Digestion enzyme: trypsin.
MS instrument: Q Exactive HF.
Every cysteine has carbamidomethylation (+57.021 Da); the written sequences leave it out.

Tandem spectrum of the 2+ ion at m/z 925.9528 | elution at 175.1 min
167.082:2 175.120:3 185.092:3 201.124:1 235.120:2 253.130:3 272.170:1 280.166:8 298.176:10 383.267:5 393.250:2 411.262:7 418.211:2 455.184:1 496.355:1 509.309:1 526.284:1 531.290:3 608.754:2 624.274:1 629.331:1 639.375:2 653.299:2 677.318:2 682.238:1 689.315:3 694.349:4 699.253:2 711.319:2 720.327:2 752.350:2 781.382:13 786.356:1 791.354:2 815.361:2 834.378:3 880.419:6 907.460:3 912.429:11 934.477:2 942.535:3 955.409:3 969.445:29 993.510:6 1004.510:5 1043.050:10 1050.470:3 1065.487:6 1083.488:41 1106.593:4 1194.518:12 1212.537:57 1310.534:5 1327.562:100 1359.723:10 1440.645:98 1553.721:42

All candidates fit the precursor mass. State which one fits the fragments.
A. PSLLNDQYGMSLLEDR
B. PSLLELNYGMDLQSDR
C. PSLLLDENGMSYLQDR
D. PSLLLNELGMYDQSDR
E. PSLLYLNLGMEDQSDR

PSLLLDENGMSYLQDR, option C. Counting the matched b and y ions gives 6 for A, 6 for B, 16 for C, 7 for D and 7 for E.

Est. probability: 99%
Fragment ions: 1327.562 y11 | 1440.645 y12 | 1212.537 y10 | 1553.721 y13 | 1083.488 y9 | 969.445 y8 | 781.382 y6 | 1194.518 y10-H2O | 912.429 y7 | 298.176 b3 | 280.166 b3-H2O | 411.262 b4 | 1065.487 y9-H2O | 1310.534 y11-NH3 | 383.267 a4 | 694.349 y5 | 185.092 b2 | 531.290 y4 | 175.120 y1 | 418.211 y3 | 167.082 b2-H2O | 639.375 b6 | 677.318 y5-NH3 | 393.250 b4-H2O | 201.124 int(SL)